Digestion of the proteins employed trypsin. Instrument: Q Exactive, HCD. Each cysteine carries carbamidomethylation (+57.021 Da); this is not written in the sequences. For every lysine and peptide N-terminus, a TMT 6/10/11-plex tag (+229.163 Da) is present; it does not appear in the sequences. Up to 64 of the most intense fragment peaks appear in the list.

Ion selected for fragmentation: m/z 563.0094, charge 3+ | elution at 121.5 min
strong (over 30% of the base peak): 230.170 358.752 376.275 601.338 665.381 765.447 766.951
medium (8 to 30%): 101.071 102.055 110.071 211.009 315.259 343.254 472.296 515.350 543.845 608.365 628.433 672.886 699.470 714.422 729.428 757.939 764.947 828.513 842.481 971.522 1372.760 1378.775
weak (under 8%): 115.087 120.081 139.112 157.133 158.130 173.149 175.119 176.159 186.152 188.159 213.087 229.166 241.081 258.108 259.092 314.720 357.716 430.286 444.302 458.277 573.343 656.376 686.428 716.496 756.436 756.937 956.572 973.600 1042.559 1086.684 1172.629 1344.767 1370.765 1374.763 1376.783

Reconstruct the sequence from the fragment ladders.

The 3+ precursor at m/z 563.0094 corresponds to a neutral mass of 1686.006 Da.

In the y series, reading runs from the C-terminus and begins at water plus a proton (19.018):
y1 376.275: +357.257 = K(+229.16)
y ion 716.496: +340.221 = a gap (residues unknown)
y ion 973.600: +257.104 = a gap that fits A + W, or E + Q (order open)
y ion 1086.684: +113.084 = L/I
y ion 1344.767: +258.083 = a mass that would fit E + E
Delta mass, final y ion to intact peptide (MH+): 342.25 = L/I with the terminal +229.16

b ladder, read from the N-terminal end, beginning with a proton (1.007):
b1 343.254: +342.247 = L/I with the terminal +229.16
b2 472.296: +129.042 = E
b3 601.338: +129.042 = E
b4 714.422: +113.084 = L/I
b5 842.481: +128.059 = Q
b6 971.522: +129.041 = E
b7 1042.559: +71.037 = A
Beyond the last b ion, up to the whole peptide (MH+, less water): 626.44 = a gap (residues unknown)

Given the precursor mass, the b ion at 1042.559 and the y ion at 376.275 break bonds that are 269.19 apart: a gap that fits L/I + R (order open)

The steps fix LEELQEA[269.19]K, where a mass stands for residues that they leave open. Read L as L or I.

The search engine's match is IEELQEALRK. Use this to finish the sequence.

269.19: LR, 269.185 by calculation
Total: 1686.008 Da calculated, 1686.006 Da from the precursor.

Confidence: high
Fragment assignments: 101.071 imm Q | 102.055 imm E | 230.170 cleaved tag | 241.081 internal EE-H2O | 258.108 internal QE | 259.092 internal EE | 314.720 y3-NH3 2+ | 315.259 a1 | 343.254 b1 | 358.752 y4 2+ | 376.275 y1 | 444.302 a2 | 472.296 b2 | 515.350 y2-NH3 | 543.845 y7 2+ | 573.343 a3 | 601.338 b3 | 608.365 y8 2+ | 628.433 y3-NH3 | 656.376 b9 2+ | 672.886 y9 2+ | 686.428 a4 | 699.470 y4-NH3 | 714.422 b4 | 716.496 y4 | 828.513 y5-NH3 | 842.481 b5 | 956.572 y6-NH3 | 971.522 b6 | 973.600 y6 | 1042.559 b7 | 1086.684 y7 | 1344.767 y9